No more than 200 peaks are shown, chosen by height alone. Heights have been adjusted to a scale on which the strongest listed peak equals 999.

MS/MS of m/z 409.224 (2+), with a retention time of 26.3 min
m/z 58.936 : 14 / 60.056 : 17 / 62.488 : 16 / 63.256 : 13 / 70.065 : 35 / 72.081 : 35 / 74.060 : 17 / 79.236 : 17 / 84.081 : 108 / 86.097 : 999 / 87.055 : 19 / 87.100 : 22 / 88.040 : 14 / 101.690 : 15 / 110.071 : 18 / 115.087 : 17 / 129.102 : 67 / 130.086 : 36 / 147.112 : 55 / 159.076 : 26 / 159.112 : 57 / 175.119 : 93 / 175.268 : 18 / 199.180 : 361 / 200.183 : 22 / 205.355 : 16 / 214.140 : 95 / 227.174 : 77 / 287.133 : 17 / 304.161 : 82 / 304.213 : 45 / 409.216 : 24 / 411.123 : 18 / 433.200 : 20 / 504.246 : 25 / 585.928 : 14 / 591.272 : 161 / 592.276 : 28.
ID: LLSAEER
Chance of being right: 98%
Intensity explained: 71% | Bonds covered: 5 of 6 | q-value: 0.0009 | Precursor neutral mass: 816.433 Da
Ion assignments: 86.097 immonium L/I, 87.100 immonium L/I isotope, 159.076 internal SA, 175.119 y_1, 199.180 a_2, 200.183 a_2 isotope, 227.174 b_2, 287.133 y_2-NH3, 304.161 y_2, 433.200 y_3, 504.246 y_4, 591.272 y_5, 592.276 y_5 isotope

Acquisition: The study's record names Callithrix jacchus and Mus musculus. Recorded for this sample: health: normal; time: adult; extract: postsynaptic density fraction. The proteins had been digested by trypsin. The spectra come from Q Exactive HF-X, and fragmentation was by HCD.